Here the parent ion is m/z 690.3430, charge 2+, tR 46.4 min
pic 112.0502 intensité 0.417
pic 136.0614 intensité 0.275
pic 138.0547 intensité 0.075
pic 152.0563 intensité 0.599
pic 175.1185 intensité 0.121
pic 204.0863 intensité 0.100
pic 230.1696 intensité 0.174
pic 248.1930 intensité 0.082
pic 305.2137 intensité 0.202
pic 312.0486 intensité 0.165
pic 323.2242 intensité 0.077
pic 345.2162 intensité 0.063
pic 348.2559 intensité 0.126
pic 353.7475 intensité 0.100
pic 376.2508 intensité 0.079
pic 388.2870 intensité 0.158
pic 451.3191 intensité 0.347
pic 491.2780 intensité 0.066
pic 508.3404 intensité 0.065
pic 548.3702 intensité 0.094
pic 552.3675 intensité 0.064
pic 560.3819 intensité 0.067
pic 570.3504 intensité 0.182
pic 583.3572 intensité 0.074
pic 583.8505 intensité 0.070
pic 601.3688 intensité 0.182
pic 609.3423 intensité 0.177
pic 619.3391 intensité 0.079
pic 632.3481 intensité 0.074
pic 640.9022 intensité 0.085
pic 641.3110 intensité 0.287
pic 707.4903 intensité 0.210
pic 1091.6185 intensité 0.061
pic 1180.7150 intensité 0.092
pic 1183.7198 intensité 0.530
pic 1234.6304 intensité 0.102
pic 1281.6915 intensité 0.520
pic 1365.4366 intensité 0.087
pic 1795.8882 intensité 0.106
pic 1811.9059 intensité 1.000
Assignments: none
What it could be: no reliable match
Neutral mass: 1378.671 Da

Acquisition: Sample from Mus musculus. Recorded for this sample: material: chondrocytes; extract: phosphopeptide enriched (Fe-NTA); fraction: 01. Proteolytic enzyme: trypsin. Data were collected on Orbitrap Fusion Lumos.